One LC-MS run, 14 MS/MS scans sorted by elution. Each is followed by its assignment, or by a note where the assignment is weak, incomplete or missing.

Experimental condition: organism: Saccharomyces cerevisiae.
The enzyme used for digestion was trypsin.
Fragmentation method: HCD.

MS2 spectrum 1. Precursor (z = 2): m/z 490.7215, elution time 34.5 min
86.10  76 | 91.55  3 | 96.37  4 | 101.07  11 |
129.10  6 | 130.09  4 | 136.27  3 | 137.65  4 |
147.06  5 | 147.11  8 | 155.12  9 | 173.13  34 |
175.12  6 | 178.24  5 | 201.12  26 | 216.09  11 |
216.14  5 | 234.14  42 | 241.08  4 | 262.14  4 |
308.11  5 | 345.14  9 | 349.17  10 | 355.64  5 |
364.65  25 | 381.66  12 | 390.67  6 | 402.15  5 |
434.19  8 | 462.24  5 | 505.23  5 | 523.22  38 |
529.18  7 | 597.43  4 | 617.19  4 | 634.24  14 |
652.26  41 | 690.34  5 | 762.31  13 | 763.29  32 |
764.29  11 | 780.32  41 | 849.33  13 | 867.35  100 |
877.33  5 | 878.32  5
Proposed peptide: LSQEC[+71.0371]DSK - probable, 90%
Assigned peaks: y7 = 867.35 | imm L/I = 86.10 | y2 = 234.14 | y5 = 652.26 | y6 = 780.32 | y4 = 523.22 | a2 = 173.13 | y6-NH3 = 763.29 | b2 = 201.12 | y5-H2O = 634.24 | y7-H2O = 849.33 | y6-H2O++ = 381.66 | imm Q = 101.07 | y3 = 349.17 | y1 = 147.11 | y1-H2O = 129.10 | y6++ = 390.67 | y2-H2O = 216.14 | y1-NH3 = 130.09

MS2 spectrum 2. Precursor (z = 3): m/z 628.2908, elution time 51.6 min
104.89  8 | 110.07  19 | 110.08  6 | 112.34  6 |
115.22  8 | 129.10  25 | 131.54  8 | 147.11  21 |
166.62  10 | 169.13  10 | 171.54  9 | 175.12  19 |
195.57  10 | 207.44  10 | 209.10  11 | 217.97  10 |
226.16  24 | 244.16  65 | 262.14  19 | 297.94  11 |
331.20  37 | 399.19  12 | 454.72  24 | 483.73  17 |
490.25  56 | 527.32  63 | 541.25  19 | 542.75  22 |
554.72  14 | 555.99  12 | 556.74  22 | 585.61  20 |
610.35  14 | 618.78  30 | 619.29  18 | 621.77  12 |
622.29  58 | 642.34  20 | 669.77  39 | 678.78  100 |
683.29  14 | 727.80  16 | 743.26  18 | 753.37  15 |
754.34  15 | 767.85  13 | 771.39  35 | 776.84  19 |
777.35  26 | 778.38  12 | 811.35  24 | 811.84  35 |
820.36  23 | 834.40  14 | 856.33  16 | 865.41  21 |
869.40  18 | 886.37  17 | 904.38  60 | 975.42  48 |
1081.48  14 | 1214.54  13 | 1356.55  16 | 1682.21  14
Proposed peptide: ESLC[+71.0371]REDAHEDPVSPK - probable, 90%
Assigned peaks: b11++ = 678.78 | y2 = 244.16 | y5 = 527.32 | b7 = 904.38 | prec-H2O+++ = 622.29 | y9++ = 490.25 | b8 = 975.42 | b11-H2O++ = 669.77 | y3 = 331.20 | b14-NH3++ = 811.84 | y7 = 771.39 | y13++ = 777.35 | y1-H2O = 129.10 | b14-H2O++ = 811.35 | y2-H2O = 226.16 | y8++ = 454.72 | b14++ = 820.36 | b9++ = 556.74 | y1 = 147.11 | y6 = 642.34 | imm H = 110.07 | b13++ = 776.84 | b7-H2O = 886.37 | b11 = 1356.55 | y7-H2O = 753.37 | int(AH) = 209.10

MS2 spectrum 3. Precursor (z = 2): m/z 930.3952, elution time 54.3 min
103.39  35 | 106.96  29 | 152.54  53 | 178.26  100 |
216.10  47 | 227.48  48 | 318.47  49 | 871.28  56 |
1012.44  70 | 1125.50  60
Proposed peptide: TNTDTSDLC[+71.0371]STDETSAK - uncertain, 60% / something unlisted - uncertain, 40%
Assigned peaks: y9 = 1012.44 | y10 = 1125.50 | b2 = 216.10

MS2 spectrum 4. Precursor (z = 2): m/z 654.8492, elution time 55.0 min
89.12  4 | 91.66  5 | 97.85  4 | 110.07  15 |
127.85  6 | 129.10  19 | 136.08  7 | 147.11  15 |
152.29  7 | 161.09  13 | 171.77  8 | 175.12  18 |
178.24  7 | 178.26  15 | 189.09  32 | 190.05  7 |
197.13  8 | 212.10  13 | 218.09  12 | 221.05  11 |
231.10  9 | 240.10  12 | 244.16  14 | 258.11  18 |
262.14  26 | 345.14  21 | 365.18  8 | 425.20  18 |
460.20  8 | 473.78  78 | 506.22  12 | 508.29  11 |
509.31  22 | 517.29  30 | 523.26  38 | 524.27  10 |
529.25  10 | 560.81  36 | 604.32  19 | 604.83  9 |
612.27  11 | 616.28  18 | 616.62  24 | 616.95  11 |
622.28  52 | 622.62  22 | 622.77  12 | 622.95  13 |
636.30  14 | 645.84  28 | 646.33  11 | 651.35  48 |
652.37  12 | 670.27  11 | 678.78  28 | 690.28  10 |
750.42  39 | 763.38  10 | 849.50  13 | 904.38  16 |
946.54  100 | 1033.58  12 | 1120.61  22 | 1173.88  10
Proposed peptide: TSSSPVVKSFNR - secure, 99%
Assigned peaks: y8 = 946.54 | y8++ = 473.78 | y5 = 651.35 | y6 = 750.42 | y4 = 523.26 | y10++ = 560.81 | b2 = 189.09 | y9++ = 517.29 | prec-H2O++ = 645.84 | y10 = 1120.61 | b4-H2O = 345.14 | y11++ = 604.32 | b3-H2O = 258.11 | y1 = 175.12 | a2 = 161.09 | y9 = 1033.58 | y9-H2O++ = 508.29 | prec-NH3++ = 646.33 | b5 = 460.20 | int(PV) = 197.13

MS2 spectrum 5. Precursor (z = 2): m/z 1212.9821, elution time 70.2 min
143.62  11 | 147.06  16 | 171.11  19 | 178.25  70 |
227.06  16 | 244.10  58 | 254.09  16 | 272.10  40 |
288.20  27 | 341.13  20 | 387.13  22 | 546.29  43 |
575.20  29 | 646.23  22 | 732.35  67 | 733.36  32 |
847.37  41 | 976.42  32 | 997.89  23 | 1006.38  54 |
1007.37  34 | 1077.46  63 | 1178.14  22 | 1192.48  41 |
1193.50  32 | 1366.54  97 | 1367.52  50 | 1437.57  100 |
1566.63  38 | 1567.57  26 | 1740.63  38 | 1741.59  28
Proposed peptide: AVQDPC[+71.0371]C[+71.0371]EAC[+71.0371]DTEDADEELR - probable, 90%
Assigned peaks: y12 = 1437.57 | y11 = 1366.54 | y6 = 732.35 | y9 = 1077.46 | y16++ = 1006.38 | y4 = 546.29 | y7 = 847.37 | y10 = 1192.48 | int(PC[+71.0371]) = 272.10 | y13 = 1566.63 | y14 = 1740.63 | y8 = 976.42 | y2 = 288.20 | y16-NH3++ = 997.89 | int(DPC[+71.0371]) = 387.13 | int(PC[+71.0371]C[+71.0371]EA) = 646.23 | b2 = 171.11

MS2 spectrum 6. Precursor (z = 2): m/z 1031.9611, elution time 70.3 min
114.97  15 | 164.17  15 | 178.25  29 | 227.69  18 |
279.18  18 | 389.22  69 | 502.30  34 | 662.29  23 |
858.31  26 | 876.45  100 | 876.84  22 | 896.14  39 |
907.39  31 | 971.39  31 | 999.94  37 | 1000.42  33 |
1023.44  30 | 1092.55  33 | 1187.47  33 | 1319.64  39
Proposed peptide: [Acetyl]-M[Oxidation]NTDSHNLSEPYNIGGQK - probable, 90%
Assigned peaks: y8 = 876.45 | y4 = 389.22 | y5 = 502.30 | b10 = 1187.47 | y10 = 1092.55 | b8-CH4SO = 907.39 | b8 = 971.39 | prec-NH3++ = 1023.44 | b7 = 858.31

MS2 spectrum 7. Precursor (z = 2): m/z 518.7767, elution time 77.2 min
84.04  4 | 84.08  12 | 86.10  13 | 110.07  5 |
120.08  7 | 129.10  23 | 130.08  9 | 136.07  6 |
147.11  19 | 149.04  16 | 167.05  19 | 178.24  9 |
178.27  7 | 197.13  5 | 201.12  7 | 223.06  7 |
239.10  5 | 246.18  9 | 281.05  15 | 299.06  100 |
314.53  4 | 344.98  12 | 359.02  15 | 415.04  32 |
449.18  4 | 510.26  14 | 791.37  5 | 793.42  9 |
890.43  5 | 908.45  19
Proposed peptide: KDWDFVVK - secure, 98%
Assigned peaks: y1-H2O = 129.10 | y1 = 147.11 | y7 = 908.45 | prec-NH3++ = 510.26 | imm K-NH3 = 84.08 | y1-NH3 = 130.08 | y6 = 793.42 | y2 = 246.18 | imm F = 120.08 | b6 = 791.37 | b7 = 890.43

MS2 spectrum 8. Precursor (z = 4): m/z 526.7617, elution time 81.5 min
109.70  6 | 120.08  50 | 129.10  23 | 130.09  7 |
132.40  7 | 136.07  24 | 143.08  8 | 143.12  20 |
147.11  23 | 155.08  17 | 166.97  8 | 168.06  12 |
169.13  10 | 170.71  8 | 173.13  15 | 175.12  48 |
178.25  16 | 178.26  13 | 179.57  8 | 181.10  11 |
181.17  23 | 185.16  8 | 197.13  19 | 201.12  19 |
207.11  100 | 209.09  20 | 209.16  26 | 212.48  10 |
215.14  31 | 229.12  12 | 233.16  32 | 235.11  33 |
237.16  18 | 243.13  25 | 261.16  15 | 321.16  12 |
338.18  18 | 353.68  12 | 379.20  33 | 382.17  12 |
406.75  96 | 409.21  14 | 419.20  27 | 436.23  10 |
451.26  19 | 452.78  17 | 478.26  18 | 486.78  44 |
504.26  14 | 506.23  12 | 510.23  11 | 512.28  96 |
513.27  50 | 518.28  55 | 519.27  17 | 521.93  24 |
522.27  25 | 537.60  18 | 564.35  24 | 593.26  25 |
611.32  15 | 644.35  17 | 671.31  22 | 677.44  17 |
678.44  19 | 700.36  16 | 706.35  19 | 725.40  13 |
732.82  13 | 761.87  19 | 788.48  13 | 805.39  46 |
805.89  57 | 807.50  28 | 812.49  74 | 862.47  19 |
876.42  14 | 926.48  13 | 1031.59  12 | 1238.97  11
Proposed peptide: SFFLSSDVAHAVHPNYANK - probable, 90%
Assigned peaks: a2 = 207.11 | b15++ 13C = 805.89 | imm F = 120.08 | b15++ = 805.39 | b2 = 235.11 | imm Y = 136.07 | y1-H2O = 129.10 | y1 = 147.11 | y14++ = 761.87 | y6 = 706.35 | y11++ = 611.32 | y2 = 261.16 | b3 = 382.17 | y6++ = 353.68 | y1-NH3 = 130.09

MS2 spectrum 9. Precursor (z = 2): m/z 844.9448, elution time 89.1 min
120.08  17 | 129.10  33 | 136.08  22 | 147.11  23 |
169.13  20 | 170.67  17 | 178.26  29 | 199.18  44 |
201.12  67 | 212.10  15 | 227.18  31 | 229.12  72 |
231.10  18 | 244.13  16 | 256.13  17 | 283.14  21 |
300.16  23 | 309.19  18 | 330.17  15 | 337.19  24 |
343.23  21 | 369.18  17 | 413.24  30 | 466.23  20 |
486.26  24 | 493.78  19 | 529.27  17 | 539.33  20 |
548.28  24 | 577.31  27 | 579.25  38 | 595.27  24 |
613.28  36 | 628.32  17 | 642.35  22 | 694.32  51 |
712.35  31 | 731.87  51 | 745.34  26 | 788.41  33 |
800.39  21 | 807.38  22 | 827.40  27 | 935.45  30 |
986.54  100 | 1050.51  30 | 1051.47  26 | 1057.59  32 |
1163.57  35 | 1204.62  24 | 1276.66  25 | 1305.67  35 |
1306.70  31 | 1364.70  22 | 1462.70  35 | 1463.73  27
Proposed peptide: ILGEILDKIDSGC[+71.0371]NK - probable, 90%
Assigned peaks: y13++ = 731.87 | a2 = 199.18 | y5 = 579.25 | y10 = 1163.57 | y13 = 1462.70 | y1-H2O = 129.10 | y14++ = 788.41 | b2 = 227.18 | b4 = 413.24 | y8 = 935.45 | y9 = 1050.51 | y11 = 1276.66 | int(LGE) = 300.16 | y1 = 147.11 | y7 = 807.38 | y2-NH3 = 244.13

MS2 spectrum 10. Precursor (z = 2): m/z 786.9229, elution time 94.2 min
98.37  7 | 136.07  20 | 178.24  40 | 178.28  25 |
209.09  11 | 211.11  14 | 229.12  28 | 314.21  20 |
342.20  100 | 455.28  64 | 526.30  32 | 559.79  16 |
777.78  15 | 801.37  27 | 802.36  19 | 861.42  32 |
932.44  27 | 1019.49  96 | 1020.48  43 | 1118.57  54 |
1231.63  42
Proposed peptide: [Acetyl]-SVILVSAGYDHTIR - secure, 99%
Assigned peaks: b3 = 342.20 | y9 = 1019.49 | b4 = 455.28 | y10 = 1118.57 | y11 = 1231.63 | y4 = 526.30 | y7 = 861.42 | b2 = 229.12 | y8 = 932.44 | a3 = 314.21 | imm Y = 136.07 | y10++ = 559.79 | b2-H2O = 211.11

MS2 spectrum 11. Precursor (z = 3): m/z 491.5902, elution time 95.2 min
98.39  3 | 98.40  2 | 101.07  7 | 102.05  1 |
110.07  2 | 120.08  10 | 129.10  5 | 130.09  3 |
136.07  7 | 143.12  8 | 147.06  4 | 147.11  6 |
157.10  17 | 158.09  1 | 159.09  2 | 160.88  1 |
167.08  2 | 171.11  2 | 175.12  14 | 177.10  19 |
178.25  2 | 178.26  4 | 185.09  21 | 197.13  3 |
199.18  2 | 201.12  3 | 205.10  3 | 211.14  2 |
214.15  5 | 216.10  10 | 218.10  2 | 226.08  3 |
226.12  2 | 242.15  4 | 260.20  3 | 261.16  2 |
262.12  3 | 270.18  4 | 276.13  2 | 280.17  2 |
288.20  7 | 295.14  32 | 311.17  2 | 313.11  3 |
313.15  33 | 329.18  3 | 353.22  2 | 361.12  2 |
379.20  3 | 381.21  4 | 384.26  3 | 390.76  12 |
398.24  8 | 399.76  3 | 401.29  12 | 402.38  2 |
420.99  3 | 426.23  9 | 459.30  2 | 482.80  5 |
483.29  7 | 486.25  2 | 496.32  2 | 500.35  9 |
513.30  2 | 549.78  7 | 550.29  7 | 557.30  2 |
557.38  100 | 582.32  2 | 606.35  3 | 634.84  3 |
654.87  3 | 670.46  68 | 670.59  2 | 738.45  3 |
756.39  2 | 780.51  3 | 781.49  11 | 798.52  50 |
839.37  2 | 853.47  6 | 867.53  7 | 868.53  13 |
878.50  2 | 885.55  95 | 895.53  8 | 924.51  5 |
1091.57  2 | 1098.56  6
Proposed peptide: GFGIC[+71.0371]ADLEHVLK - probable, 90%
Assigned peaks: a2 = 177.10 | imm F = 120.08 | y9++ 13C = 550.29 | y9++ = 549.78 | y7 = 853.47 | y9 = 1098.56 | y1 = 147.11 | y1-H2O = 129.10 | y8 = 924.51 | b2 = 205.10 | b3 = 262.12 | y2 = 260.20 | y11++ = 634.84 | y6 = 738.45 | y1-NH3 = 130.09 | y4 = 496.32 | imm H = 110.07 | imm E = 102.05

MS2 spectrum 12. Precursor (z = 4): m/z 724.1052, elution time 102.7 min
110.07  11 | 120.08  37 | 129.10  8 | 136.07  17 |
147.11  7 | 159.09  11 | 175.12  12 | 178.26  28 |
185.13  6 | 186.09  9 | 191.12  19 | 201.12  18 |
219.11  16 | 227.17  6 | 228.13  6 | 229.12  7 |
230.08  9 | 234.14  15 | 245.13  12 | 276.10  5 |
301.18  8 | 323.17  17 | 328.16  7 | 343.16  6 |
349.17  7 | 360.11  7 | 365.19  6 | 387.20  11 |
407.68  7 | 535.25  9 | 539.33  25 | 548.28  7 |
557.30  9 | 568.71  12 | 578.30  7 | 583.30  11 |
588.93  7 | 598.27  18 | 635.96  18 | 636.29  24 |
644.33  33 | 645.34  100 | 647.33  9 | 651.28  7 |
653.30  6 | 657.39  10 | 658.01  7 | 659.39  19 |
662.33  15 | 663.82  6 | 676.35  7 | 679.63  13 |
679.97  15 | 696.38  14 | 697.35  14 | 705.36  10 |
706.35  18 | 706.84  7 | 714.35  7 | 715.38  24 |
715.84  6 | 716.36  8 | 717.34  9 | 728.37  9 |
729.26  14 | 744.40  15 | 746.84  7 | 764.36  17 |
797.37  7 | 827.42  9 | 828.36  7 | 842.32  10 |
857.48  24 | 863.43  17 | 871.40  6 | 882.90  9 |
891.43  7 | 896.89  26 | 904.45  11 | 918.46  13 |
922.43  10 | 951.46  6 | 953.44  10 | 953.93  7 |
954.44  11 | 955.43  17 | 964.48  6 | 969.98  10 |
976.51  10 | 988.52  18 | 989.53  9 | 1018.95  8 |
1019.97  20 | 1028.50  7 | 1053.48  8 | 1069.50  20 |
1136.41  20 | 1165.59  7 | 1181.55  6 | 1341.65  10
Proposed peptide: TM[Oxidation]NHNDLIWVHDYHLMLVPEMLR - secure, 99%
Assigned peaks: y5 = 645.34 | b14++ = 896.89 | y7 = 857.48 | b15+++ 13C = 636.29 | b15+++ = 635.96 | y8 = 988.52 | b14+++ = 598.27 | y5++ = 323.17 | imm Y = 136.07 | b8 = 955.43 | y6 = 744.40 | b6 = 729.26 | b16+++ = 679.63 | y1 = 175.12 | imm W = 159.09 | imm H = 110.07 | b15++ = 953.44 | y15++ = 969.98 | y13++ = 827.42 | b17+++ = 717.34 | b16++ = 1018.95 | b12++ = 746.84 | b8-CH4SO = 891.43 | b13++ = 828.36 | y4 = 548.28 | int(NDL) = 343.16

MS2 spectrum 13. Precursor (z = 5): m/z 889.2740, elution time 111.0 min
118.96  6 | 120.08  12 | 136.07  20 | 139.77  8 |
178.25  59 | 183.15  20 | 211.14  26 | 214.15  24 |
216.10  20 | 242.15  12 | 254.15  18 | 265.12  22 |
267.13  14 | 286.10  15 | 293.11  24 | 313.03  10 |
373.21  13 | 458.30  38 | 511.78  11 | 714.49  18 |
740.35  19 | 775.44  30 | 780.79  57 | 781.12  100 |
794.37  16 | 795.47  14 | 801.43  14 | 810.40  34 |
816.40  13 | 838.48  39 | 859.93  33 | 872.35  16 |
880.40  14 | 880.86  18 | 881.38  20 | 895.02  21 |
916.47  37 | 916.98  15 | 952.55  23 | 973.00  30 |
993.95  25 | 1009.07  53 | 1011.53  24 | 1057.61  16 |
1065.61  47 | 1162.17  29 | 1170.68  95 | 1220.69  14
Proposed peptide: ASLTC[+71.0371]TSTTEAEIHAISESVPLLNNLSYLIQELDKKPITK - uncertain, 60% / something unlisted - uncertain, 40%
Assigned peaks: y20+++ 13C = 781.12 | y20++ = 1170.68 | y20+++ = 780.79 | y17++ = 1009.07 | y18++ = 1065.61 | y14++ = 838.48 | y4 = 458.30 | y20-NH3++ = 1162.17 | y25+++ = 952.55 | y15++ = 895.02 | imm Y = 136.07 | y6 = 714.49 | b3-H2O = 254.15 | b15++ = 794.37 | b4 = 373.21

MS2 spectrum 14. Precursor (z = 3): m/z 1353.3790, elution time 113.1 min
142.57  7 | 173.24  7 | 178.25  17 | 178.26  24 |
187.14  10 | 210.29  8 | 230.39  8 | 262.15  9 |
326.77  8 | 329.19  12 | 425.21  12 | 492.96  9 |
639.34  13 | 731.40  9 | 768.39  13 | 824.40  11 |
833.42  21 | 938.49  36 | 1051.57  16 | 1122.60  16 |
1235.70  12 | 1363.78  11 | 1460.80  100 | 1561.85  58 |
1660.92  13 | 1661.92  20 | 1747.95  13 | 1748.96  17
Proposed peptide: TLNPSFSEKGEFTGVAVASFLQSVTPQLALGLETLYSR - probable, 90%
Assigned peaks: y13 = 1460.80 | y14 = 1561.85 | y8 = 938.49 | b16++ = 833.42 | y15 13C = 1661.92 | y16 13C = 1748.96 | y10 = 1122.60 | y9 = 1051.57 | y15 = 1660.92 | y16 = 1747.95 | y6 = 768.39 | y5 = 639.34 | y3 = 425.21 | b3 = 329.19 | y11 = 1235.70 | b16-H2O++ = 824.40 | a2 = 187.14 | y2 = 262.15